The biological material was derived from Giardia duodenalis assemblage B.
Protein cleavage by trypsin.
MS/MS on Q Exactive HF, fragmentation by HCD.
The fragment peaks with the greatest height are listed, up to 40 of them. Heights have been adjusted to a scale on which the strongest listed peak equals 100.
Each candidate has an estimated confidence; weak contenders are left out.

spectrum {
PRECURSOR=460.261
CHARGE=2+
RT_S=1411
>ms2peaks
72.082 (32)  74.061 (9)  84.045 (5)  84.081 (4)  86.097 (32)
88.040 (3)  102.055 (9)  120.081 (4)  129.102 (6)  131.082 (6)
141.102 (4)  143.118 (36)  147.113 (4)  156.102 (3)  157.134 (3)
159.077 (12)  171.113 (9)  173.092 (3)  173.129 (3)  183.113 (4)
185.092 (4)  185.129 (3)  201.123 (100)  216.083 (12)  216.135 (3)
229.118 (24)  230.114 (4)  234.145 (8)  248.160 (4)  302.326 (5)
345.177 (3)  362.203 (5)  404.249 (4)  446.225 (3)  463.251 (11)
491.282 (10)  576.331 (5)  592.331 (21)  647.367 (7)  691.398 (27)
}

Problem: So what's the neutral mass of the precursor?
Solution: 918.507 Da, found by subtracting 1.00728 from the m/z and multiplying the difference by 2.

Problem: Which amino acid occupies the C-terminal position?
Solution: The residue is lysine (K).

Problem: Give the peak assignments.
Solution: 147.113 y1 | 234.145 y2 | 404.249 y4 | 491.282 y5 | 592.331 y6 | 691.398 y7 | 229.118 b2 | 129.102 y1-H2O | 216.135 y2-H2O | 88.040 a1 | 201.123 a2 | 143.118 internal GL-CO | 171.113 internal GL | 345.177 internal VTSG | 72.082 imm. V | 74.061 imm. T | 84.081 imm. K-NH3 | 86.097 imm. L/I

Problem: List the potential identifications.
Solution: DIVTSGLSK - 0.99

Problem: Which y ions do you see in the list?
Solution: y1, y2, y4, y5, y6 and y7.

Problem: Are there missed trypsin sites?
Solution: Missed sites: 0.

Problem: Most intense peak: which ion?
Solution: Ion: a2. m/z: 201.123. Corresponds to the first 2 residues (DI), charge 1+, minus CO.

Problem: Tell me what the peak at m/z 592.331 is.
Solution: The annotation at m/z 592.331 is y6, which stands for the last 6 residues (TSGLSK), charge 1+.